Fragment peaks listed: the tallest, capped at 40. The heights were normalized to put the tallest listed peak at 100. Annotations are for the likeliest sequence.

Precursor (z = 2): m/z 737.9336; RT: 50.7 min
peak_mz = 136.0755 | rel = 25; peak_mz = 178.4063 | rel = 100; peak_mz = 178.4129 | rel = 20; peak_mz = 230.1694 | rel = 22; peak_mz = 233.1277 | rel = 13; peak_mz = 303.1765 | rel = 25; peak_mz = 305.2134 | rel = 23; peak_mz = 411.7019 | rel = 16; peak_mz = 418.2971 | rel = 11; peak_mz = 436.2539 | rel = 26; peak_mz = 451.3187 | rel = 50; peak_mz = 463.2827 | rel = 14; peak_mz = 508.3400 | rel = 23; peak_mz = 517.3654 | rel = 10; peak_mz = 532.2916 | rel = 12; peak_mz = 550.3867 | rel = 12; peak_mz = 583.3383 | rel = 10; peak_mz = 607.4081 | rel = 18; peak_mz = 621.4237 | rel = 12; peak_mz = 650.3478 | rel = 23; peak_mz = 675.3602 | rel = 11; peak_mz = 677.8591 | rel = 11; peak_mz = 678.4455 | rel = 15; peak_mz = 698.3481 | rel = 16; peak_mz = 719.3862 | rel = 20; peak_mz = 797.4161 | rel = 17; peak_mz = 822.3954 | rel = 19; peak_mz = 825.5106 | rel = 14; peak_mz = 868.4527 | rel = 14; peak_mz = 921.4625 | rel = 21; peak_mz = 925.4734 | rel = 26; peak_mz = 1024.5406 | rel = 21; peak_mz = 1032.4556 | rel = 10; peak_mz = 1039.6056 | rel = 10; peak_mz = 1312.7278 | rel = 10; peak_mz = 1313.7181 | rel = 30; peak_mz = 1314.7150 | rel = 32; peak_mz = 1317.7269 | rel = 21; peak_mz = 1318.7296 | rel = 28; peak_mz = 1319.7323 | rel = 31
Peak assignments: 305.2134 tag ion | 436.2539 b1 | 451.3187 y1 | 550.3867 y2 | 607.4081 y3 | 650.3478 b3 | 678.4455 y4 | 797.4161 b4 | 825.5106 y5 | 868.4527 b5 | 925.4734 b6 | 1024.5406 b7 | 1039.6056 y7
Peptide call: (tmtpro)-MVDFAGVK(tmtpro)
ID confidence: 99%
Not ruled out: none in contention
Calculated monoisotopic mass: 1473.8511 Da | Intensity explained: 32% | Cleavages seen: 6 of 7 | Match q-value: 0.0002 | From protein: Catechol O-methyltransferase (COMT, P21964) | Species: Homo sapiens

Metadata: Sample organism: Homo sapiens. Sample details: strain: HCT116; material: cell lysate; extract: soluble fraction after 48-58 °C heat gradient; multiplexed treatments: water control, O-acetyl-ADP-ribose, ADP-ribose, nicotinamide, NAD, AMP (1 mM each). Digestion was done with trypsin. Instrument: Orbitrap Fusion Lumos, HCD.